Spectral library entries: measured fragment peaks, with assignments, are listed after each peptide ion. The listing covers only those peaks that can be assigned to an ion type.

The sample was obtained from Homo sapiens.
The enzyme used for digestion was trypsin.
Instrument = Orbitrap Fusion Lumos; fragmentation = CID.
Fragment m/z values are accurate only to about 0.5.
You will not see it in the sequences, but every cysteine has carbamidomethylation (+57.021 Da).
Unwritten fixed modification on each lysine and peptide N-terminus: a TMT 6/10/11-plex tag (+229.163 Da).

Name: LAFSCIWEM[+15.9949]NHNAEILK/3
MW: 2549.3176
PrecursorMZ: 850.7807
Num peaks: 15
376.23 100 y1
489.33 91 y2
490.37 18 y2 isotope
602.41 63 y3
603.43 24 y3 isotope
731.48 76 y4
732.48 27 y4 isotope
802.48 80 y5
803.58 51 y5 isotope
808.48 18 b5
916.54 71 y6
917.55 43 y6 isotope
921.47 41 b6
922.48 25 b6 isotope
975.22 72 b14^2
Estimated confidence: 0.99